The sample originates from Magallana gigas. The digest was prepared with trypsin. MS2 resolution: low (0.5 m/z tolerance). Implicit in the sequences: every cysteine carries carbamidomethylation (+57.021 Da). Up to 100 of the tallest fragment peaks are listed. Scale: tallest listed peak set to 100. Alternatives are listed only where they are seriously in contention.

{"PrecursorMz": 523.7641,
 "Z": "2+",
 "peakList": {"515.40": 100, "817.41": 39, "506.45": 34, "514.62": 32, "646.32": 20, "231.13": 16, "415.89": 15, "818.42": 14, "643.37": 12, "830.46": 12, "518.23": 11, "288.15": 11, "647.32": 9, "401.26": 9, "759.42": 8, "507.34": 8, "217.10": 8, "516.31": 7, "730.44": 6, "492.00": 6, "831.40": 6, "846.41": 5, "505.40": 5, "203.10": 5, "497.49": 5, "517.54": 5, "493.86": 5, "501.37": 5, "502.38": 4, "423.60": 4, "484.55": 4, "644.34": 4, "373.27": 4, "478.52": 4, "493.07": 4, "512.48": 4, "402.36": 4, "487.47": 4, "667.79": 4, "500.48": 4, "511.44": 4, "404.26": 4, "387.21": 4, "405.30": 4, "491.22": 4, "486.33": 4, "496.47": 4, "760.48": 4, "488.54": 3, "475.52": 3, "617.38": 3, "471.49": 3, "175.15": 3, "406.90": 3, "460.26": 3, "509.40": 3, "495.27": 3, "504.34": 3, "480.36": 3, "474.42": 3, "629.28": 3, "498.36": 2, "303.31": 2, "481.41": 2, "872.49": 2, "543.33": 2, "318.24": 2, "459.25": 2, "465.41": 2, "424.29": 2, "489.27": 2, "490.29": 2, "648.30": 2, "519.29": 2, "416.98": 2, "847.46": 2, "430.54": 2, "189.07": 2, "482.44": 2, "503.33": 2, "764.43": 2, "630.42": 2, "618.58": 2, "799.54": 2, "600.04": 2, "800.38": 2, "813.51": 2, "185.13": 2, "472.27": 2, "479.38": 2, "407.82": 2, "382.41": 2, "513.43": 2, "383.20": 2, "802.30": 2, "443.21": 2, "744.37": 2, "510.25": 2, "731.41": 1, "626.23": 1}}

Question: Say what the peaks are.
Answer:
mz,ion
175.15,y(1)
189.07,a(2)
217.10,b(2)
288.15,b(3)
303.31,y(2)
387.21,y(3)-NH3
401.26,b(4)
404.26,y(3)
415.89,y(7)^2
514.62,prec-H2O^2
518.23,y(4)
519.29,y(4)+i
629.28,y(5)-NH3
643.37,b(6)
644.34,b(6)+i
646.32,y(5)
647.32,y(5)+i
744.37,b(7)
759.42,y(6)
760.48,y(6)+i
830.46,y(7)
831.40,y(7)+i
872.49,b(8)

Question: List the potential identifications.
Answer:
  SEALQNTQR (confidence 99%)

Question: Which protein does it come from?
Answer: Fibroblast growth factor receptor substrate 3 (CGI_10010990, K1QRA7), residues 326 to 334.

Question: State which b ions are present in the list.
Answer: b2, b3, b4, b6, b7 and b8.

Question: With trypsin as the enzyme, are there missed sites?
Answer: Missed sites: 0.